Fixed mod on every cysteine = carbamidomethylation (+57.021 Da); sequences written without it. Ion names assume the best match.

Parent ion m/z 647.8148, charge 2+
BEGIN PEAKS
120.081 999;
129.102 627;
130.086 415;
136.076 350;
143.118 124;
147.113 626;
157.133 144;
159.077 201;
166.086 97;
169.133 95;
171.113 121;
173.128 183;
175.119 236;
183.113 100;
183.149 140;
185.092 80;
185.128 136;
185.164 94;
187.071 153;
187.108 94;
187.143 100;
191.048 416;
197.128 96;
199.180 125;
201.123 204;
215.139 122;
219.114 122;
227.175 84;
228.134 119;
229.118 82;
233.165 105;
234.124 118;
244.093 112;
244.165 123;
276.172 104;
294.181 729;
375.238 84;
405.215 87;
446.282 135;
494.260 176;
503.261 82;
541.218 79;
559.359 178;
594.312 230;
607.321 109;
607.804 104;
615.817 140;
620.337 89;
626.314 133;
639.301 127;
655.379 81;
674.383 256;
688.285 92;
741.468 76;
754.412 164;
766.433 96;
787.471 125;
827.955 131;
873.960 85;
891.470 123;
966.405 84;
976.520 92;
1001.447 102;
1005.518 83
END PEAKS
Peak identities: F immonium 120.08; y2 294.18; y1-H2O 129.10; y1 147.11; b1 191.05; y1-NH3 130.09; y4 494.26; y6 754.41; parent-CH4SO^2 615.82; parent-NH3^2 639.30; y7 891.47; y2-H2O 276.17; b8 1001.45; b5 688.29; y3-H2O 405.22; y8 1005.52; y8^2 503.26; b4 541.22
Peptide matches:
  [+43.0058]-M[+15.9949]VNHFIAEFK: fairly confident, 90%
PTMs: carbamylation on the N-terminus and oxidation on M1; Elemental formula: C59H87N15O16S; Precursor error: -2.0 ppm; Cleavages seen: 8 of 9; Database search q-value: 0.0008; Species: Homo sapiens

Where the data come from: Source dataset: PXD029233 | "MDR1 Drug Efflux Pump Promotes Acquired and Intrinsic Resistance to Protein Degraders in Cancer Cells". The sample was sourced from Homo sapiens. Recorded for this sample: strain: SUM159; material: cancer cells; resistance: MZ1-resistant; extract: total proteome. Digestion protease: trypsin. Note that fragmentation was by HCD.